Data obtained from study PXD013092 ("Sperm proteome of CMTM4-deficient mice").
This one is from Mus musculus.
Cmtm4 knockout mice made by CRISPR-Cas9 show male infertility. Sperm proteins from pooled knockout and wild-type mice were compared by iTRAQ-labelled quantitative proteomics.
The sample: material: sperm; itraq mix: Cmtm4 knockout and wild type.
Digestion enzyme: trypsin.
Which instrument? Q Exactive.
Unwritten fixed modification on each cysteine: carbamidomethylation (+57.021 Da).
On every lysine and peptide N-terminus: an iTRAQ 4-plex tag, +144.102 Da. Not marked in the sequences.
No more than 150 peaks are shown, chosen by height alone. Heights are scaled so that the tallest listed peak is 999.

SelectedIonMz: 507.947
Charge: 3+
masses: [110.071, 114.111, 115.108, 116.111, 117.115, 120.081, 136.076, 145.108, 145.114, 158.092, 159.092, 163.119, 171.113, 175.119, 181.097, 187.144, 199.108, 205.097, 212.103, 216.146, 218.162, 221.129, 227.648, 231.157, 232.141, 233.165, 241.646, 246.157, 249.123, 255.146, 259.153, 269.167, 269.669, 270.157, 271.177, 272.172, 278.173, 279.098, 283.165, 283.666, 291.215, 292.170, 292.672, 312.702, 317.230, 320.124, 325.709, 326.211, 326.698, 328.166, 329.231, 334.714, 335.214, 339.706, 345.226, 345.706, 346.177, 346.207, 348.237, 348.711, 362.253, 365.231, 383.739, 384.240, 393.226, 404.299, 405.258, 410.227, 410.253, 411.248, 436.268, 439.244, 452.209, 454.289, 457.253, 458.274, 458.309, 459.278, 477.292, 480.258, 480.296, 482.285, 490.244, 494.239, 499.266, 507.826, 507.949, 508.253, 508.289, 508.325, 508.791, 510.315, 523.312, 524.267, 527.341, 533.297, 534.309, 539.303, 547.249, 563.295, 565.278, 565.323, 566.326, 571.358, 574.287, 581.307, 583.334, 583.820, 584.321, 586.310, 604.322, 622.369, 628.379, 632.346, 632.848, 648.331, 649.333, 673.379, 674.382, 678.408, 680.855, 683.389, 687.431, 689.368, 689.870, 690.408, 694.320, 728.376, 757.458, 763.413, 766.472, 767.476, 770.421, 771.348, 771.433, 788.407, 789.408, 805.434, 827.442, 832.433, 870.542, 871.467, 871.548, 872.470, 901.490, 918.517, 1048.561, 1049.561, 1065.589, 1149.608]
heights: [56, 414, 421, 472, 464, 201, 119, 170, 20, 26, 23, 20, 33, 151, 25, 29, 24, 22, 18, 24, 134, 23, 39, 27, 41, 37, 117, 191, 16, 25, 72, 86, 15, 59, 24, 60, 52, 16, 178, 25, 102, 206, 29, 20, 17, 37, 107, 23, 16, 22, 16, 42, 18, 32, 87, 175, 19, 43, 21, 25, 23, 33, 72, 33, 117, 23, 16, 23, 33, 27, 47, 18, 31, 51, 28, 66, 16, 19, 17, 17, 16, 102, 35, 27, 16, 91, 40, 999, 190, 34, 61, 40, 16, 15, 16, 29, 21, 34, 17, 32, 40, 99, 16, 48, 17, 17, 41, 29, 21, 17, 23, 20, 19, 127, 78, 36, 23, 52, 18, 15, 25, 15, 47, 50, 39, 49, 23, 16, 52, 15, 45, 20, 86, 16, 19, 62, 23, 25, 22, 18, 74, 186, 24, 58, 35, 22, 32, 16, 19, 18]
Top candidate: NPTFLDYVRPR (confident, 99%)
Modified residues: only the fixed ones
Formula: C67[13C]3H108N19[15N]O18
Explained intensity: 40%
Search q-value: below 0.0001
From protein: Sterol O-acyltransferase 1 (Soat1, Q61263)
Position in protein: 522-532
Taxon: Mus musculus
Stretches of unproven order: V8-R9
Assignments: y1+ 175.119; y2+ 272.172; y4+ 527.341; y5+ 690.408; y5++ 345.706; y6+ 805.434; y7+ 918.517; y8+ 1065.589; y8++ 533.297; y9++ 583.820; y10++ 632.346; b1+ 259.153; b3+ 457.253; b4+ 604.322; b6+ 832.433; y1-NH3+ 158.092; y2-NH3+ 255.146; y3-NH3+ 411.248; y4-NH3+ 510.315; y5-NH3+ 673.379; y6-NH3+ 788.407; y7-NH3+ 901.490; y8-NH3+ 1048.561; y9-NH3+ 1149.608; b3-H2O+ 439.244; b4-H2O+ 586.310; a1+ 231.157; precursor+++ 507.949; int(PTF-H2O) 328.166; int(PTF) 346.177; int(PTFLD) 574.287; Imm-F 120.081; Imm-Y 136.076; tag ion 145.108; tag reporter 114.111; tag reporter 115.108; tag reporter 116.111; tag reporter 117.115; y5++ 13C 346.207; y9++ 13C 584.321; y10++ 13C 632.848; y5-NH3+ 13C 674.382; y6-NH3+ 13C 789.408; y8-NH3+ 13C 1049.561